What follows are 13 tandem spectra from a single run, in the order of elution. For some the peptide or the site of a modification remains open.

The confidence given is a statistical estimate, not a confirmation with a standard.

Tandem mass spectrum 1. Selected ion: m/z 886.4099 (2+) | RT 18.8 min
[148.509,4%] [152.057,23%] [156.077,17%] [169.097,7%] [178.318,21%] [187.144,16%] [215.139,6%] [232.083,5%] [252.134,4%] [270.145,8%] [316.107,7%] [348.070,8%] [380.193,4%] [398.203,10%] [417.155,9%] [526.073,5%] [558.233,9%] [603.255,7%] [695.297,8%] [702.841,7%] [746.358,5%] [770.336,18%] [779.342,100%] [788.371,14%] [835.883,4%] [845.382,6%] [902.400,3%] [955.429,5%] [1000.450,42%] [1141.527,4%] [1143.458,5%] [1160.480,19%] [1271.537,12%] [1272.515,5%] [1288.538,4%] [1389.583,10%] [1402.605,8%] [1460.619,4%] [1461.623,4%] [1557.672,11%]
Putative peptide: TLPATQC[+57.0215]PDGKSVTC[+57.0215]H (0.99)
Modifications: carbamidomethylation on C7 and carbamidomethylation on C15
Formula: C72H118N22O26S2
Explained intensity: 73%
Specificity: one end was not made by the enzyme
Interpreted peaks:
156.077	y1 +H
316.107	y2 +C[+57.0215]
417.155	y3 +T
603.255	y5 +SV
788.371	y7 +GK
1000.450	y9 +PD
1160.480	y10 +C[+57.0215]
1288.538	y11 +Q
1389.583	y12 +T
695.297	y12^2
1460.619	y13 +A
1557.672	y14 +P
779.342	y14^2
835.883	y15^2 +L
215.139	b2 +TL
1143.458	y10-NH3
770.336	y14-H2O^2
187.144	a2
169.097	PA internal
252.134	PAT-H2O internal
270.145	PAT internal
398.203	PATQ internal
558.233	PATQC[+57.0215] internal
1461.623	y13 M+1

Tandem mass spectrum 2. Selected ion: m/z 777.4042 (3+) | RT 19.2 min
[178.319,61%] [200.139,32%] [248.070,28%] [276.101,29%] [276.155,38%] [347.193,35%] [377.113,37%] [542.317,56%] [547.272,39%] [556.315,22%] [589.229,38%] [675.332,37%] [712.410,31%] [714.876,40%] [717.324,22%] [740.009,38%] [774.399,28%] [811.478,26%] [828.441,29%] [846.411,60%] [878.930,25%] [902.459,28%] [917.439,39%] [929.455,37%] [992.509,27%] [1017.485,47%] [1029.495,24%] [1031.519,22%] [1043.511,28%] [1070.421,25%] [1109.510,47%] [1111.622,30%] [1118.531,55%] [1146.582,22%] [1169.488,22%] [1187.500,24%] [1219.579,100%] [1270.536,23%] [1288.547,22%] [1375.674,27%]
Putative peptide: LREGKQVGSGVTTDQVQAEAKE (0.99)
Modifications: none
Formula: C96H164N30O37
Explained intensity: 51%
Specificity: one end was not made by the enzyme
Interpreted peaks:
276.155	y2 +KE
347.193	y3 +A
547.272	y5 +AE
675.332	y6 +Q
774.399	y7 +V
902.459	y8 +Q
1017.485	y9 +D
1118.531	y10 +T
1219.579	y11 +T
1375.674	y13 +GV
712.410	b6
811.478	b7 +V
1111.622	b11
556.315	b11^2
714.876	b14^2 +TTD
828.441	b16^2 +QV
992.509	b19^2 +QAE
929.455	y18-NH3^2
200.139	AK internal

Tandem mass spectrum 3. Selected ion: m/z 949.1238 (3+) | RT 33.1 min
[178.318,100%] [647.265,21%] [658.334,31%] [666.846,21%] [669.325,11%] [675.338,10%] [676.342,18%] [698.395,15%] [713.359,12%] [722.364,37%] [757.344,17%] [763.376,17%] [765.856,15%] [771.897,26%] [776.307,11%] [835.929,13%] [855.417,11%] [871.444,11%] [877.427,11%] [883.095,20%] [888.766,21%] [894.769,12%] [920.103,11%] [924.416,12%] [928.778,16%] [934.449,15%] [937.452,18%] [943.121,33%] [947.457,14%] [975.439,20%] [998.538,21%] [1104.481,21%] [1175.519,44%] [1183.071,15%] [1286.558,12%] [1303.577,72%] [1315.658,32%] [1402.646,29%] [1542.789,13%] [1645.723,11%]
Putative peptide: REGKQVGSGVTTDQVQAEAKESGPTTY + a sodium ion in place of a proton (+21.982 Da) (site open) (0.40); else something unlisted (0.60)
Interpreted peaks:
776.307	y7
975.439	y9 +AK
1104.481	y10 +E
1175.519	y11 +A
1303.577	y12 +Q
1402.646	y13 +V
765.856	y14^2 +Q
1645.723	y15 +D
924.416	y17^2 +TT
698.395	b6
998.538	b10
1315.658	b13 +TTD
658.334	b13^2
722.364	b14^2 +Q
1542.789	b15 +V
771.897	b15^2
835.929	b16^2 +Q
871.444	b17^2 +A
1183.071	b23^2
1286.558	y12-NH3
757.344	y14-NH3^2
713.359	b14-H2O^2
763.376	b15-NH3^2
943.121	p-H2O^3

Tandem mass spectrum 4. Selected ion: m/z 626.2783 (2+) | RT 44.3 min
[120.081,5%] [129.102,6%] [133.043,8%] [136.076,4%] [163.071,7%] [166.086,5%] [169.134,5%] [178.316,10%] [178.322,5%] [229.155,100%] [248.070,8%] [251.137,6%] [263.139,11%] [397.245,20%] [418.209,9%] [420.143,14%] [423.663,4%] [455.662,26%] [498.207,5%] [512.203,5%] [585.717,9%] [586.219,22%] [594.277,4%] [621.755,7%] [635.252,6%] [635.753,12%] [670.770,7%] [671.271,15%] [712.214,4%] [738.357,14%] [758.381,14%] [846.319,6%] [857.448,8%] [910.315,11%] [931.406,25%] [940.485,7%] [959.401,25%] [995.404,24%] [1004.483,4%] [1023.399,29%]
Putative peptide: SC[+57.0215]M[+15.9949]VGHEALPL and a sodium ion in place of a proton (+21.982 Da), position not fixed by the fragments (0.90)
Interpreted peaks:
229.155	y2 +PL
758.381	y7
857.448	y8 +V
1004.483	y9 +M[+15.9949]
248.070	b2 +SC[+57.0215]
420.143	b7^2
910.315	b8 +A
455.662	b8^2
1023.399	b9 +L
512.203	b9^2
940.485	y9-CH4SO
846.319	b8-CH4SO
959.401	b9-CH4SO
995.404	a9
594.277	p-CH4SO^2
133.043	imm. C(cam)

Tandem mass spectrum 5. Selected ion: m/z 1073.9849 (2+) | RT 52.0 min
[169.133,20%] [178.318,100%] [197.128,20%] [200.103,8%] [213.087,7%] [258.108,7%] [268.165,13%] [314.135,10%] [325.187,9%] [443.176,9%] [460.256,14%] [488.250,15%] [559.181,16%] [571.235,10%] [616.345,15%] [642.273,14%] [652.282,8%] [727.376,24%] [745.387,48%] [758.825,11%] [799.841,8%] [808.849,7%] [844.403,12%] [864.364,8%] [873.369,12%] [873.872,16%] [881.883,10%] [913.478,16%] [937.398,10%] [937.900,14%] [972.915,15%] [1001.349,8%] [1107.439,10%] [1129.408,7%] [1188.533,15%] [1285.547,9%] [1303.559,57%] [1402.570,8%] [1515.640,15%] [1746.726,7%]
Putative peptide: PVAGYKEPAC[+57.0215]DDPDTEQAAL (0.99)
Modifications: carbamidomethylation on C10
Formula: C91H139N23O35S
Explained intensity: 76%
Species: Bos taurus
Specificity: one end was not made by the enzyme
Interpreted peaks:
844.403	y8
1402.570	y13
197.128	b2 +PV
268.165	b3 +A
325.187	b4 +G
488.250	b5 +Y
616.345	b6 +K
745.387	b7 +E
913.478	b9 +PA
1188.533	b11 +C[+57.0215]D
1303.559	b12 +D
652.282	b12^2
1515.640	b14 +PD
808.849	b15^2 +T
873.369	b16^2 +E
937.398	b17^2 +Q
972.915	b18^2 +A
727.376	b7-H2O
1285.547	b12-H2O
799.841	b15-H2O^2
864.364	b16-H2O^2
169.133	a2
460.256	a5
200.103	QA internal
213.087	DP internal
258.108	EQ internal
314.135	PDT internal
443.176	PDTE internal
559.181	PAC[+57.0215]DD internal
571.235	PDTEQ internal
642.273	PDTEQA internal
873.872	b16^2 M+1
937.900	b17^2 M+1

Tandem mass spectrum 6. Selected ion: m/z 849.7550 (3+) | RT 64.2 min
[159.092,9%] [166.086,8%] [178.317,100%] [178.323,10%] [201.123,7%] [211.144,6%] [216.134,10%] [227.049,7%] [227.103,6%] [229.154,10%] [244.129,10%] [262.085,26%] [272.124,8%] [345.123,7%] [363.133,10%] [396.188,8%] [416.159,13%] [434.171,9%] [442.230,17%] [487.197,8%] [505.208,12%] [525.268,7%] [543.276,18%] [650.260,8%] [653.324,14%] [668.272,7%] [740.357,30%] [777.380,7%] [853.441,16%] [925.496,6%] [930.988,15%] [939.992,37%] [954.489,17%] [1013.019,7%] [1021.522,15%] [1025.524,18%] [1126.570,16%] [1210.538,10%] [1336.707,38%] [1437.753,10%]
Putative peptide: TC[+57.0215]TAAYPESKTPLTATLSKSGNTF via the M+1 peak (0.99)
Modifications: carbamidomethylation on C2
Formula: C110H176N28O39S
Explained intensity: 71%
Species: Homo sapiens
Interpreted peaks:
166.086	y1 +F
653.324	y6
740.357	y7 +S
853.441	y8 +L
954.489	y9 +T
1025.524	y10 +A
1126.570	y11 +T
1336.707	y13 +PL
1437.753	y14 +T
939.992	y18^2
1021.522	y19^2 +Y
262.085	b2 +TC[+57.0215]
363.133	b3 +T
434.171	b4 +A
505.208	b5 +A
668.272	b6 +Y
1210.538	b11
930.988	y18-H2O^2
1013.019	y19-NH3^2
345.123	b3-H2O
416.159	b4-H2O
487.197	b5-H2O
650.260	b6-H2O
201.123	LS internal
211.144	PL internal
216.134	SK internal
227.103	PE internal
244.129	TAA internal
442.230	PESK internal
543.276	PESKT internal

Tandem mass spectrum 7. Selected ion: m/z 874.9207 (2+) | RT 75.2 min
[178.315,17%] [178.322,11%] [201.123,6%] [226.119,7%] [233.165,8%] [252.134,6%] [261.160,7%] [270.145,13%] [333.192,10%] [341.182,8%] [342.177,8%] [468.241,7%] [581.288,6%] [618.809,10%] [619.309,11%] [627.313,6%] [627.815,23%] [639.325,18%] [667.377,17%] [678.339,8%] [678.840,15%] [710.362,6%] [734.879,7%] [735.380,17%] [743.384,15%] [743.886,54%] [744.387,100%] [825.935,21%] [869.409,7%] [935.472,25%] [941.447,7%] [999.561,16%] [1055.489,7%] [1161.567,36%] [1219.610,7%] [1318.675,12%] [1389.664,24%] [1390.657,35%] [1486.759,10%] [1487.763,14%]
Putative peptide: none found

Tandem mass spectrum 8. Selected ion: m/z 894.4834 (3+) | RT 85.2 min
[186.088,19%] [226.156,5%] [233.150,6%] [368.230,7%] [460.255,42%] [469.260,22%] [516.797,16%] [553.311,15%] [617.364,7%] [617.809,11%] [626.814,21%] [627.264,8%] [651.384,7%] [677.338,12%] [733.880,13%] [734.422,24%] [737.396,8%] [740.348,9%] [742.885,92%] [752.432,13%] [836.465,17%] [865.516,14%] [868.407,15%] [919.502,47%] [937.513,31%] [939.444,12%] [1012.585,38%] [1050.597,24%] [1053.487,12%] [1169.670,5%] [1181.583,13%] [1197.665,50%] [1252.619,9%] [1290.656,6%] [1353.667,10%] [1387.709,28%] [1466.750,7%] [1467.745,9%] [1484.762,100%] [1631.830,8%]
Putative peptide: QPKANPTVTLFPPSSEELQANKATL (0.90)
Modifications: none
Formula: C119H193N31O39
Explained intensity: 70%
Specificity: one end was not made by the enzyme
Interpreted peaks:
233.150	y2 +TL
617.364	y6
1290.656	y12
1387.709	y13 +P
1484.762	y14 +P
742.885	y14^2
1631.830	y15 +F
737.396	b7
836.465	b8 +V
937.513	b9 +T
469.260	b9^2
1050.597	b10 +L
1197.665	b11 +F
1466.750	y14-H2O
1467.745	y14-NH3
733.880	y14-H2O^2
919.502	b9-H2O
460.255	b9-H2O^2
516.797	b10-H2O^2
1169.670	a11
186.088	AN internal
226.156	PK internal
627.264	PPSSEE internal

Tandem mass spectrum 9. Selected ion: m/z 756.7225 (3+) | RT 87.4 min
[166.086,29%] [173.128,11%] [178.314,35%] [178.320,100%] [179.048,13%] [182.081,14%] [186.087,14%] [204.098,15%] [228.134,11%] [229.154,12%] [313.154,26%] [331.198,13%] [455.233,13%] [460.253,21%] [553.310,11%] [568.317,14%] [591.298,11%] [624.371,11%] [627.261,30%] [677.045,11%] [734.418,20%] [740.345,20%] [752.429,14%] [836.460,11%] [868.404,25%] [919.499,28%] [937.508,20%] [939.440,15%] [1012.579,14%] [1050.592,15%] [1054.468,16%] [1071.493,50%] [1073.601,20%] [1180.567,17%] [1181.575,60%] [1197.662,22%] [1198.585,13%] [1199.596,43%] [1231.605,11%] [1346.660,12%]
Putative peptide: GQPKAAPSVTLFPPSSEELQAN (0.85); else something unlisted (0.15)
Modifications: none
Formula: C100H158N26O34
Explained intensity: 29%
Specificity: one end was not made by the enzyme
Interpreted peaks:
204.098	y2 +AN
1071.493	y10
186.087	b2 +GQ
553.310	b6
836.460	b9 +PSV
937.508	b10 +T
1050.592	b11 +L
1197.662	b12 +F
1054.468	y10-NH3
919.499	b10-H2O
460.253	b10-H2O^2
627.261	PPSSEE internal

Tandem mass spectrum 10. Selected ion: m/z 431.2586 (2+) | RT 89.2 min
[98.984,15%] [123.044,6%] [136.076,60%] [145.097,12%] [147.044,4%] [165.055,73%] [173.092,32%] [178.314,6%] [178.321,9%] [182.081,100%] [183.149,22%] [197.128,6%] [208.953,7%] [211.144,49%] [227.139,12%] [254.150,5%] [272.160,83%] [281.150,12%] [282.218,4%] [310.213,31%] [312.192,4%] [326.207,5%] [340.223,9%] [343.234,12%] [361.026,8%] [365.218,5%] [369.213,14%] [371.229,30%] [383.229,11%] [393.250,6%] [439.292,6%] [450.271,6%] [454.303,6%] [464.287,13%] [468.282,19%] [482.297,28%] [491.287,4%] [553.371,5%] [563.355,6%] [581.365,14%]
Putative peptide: TAVVPLVY (0.99)
Modifications: none
Formula: C42H68N8O11
Explained intensity: 67%
Species: Homo sapiens
Interpreted peaks:
182.081	y1 +Y
281.150	y2 +V
491.287	y4 +PL
173.092	b2 +TA
272.160	b3 +V
371.229	b4 +V
468.282	b5 +P
581.365	b6 +L
254.150	b3-H2O
450.271	b5-H2O
563.355	b6-H2O
145.097	a2
343.234	a4
553.371	a6
183.149	PL-CO internal
197.128	VP internal
211.144	PL internal
310.213	VPL internal
136.076	imm. Y

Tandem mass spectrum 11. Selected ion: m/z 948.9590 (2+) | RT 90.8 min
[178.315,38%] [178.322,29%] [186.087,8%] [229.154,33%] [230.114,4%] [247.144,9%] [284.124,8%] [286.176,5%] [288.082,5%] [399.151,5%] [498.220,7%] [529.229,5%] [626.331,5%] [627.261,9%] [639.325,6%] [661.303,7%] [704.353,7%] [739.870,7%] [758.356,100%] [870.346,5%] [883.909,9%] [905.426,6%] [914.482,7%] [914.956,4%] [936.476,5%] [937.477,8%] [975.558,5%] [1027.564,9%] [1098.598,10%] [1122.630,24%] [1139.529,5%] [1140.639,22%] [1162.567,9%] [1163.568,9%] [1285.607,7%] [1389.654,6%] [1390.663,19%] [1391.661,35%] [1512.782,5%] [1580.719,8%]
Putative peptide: N[+0.9840]GDPADDLALRGGGQAANAL (0.85); else something unlisted (0.15)
Modifications: deamidation on N1
Formula: C77H125N25O31
Explained intensity: 10%
Species: Homo sapiens
Interpreted peaks:
914.482	y10
1027.564	y11 +L
1098.598	y12 +A
1512.782	y16
288.082	b3 +N[+0.9840]GD
870.346	b9
1139.529	b11 +LR
1580.719	b17

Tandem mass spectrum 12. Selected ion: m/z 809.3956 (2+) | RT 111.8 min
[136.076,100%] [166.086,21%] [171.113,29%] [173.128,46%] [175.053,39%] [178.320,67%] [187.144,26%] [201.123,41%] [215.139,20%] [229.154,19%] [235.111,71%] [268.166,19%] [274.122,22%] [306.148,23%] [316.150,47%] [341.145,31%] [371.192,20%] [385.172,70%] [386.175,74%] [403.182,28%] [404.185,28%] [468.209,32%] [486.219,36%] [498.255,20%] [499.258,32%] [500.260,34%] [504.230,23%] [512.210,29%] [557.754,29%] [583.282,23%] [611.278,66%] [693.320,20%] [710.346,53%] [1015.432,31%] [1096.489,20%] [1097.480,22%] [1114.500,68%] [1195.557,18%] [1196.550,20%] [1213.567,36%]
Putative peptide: SLDSTPQDGNVVVACL (0.99)
Modifications: none
Formula: C67H112N18O26S
Explained intensity: 56%
Interpreted peaks:
235.111	y2 +CL
306.148	y3 +A
201.123	b2 +SL
316.150	b3 +D
403.182	b4 +S
504.230	b5 +T
1015.432	b10
1114.500	b11 +V
1213.567	b12 +V
385.172	b4-H2O
486.219	b5-H2O
1096.489	b11-H2O
1097.480	b11-NH3
1195.557	b12-H2O
1196.550	b12-NH3
173.128	a2
171.113	VA internal
175.053	AC internal
274.122	VAC internal
341.145	PQD internal
512.210	PQDGN internal
611.278	PQDGNV internal

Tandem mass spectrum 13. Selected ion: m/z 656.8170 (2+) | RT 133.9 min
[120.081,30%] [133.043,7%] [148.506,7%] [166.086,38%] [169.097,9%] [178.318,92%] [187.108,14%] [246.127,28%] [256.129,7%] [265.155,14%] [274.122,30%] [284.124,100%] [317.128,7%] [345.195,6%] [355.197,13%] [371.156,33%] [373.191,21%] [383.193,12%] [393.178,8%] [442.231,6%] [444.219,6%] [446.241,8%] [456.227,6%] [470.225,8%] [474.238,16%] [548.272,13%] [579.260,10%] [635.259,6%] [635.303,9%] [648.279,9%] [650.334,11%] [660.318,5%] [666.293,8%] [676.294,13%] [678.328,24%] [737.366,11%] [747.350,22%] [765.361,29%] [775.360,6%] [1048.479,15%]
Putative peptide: C[+57.0215]LVTGFSPADVF (0.99)
Modifications: carbamidomethylation on C1
Formula: C60H89N13O18S
Explained intensity: 71%
Specificity: one end was not made by the enzyme
Interpreted peaks:
166.086	y1 +F
265.155	y2 +V
548.272	y5 +PAD
635.303	y6 +S
274.122	b2 +C[+57.0215]L
373.191	b3 +V
474.238	b4 +T
678.328	b6 +GF
765.361	b7 +S
1048.479	b10 +PAD
456.227	b4-H2O
660.318	b6-H2O
747.350	b7-H2O
133.043	a1
246.127	a2
345.195	a3
446.241	a4
650.334	a6
737.366	a7
169.097	PA internal
256.129	SPA internal
284.124	PAD internal
371.156	SPAD internal
383.193	PADV internal
393.178	TGFS internal
120.081	imm. F

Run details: The sample under study is from Homo sapiens. The sample was digested using chymotrypsin. Peptide fragmentation: HCD.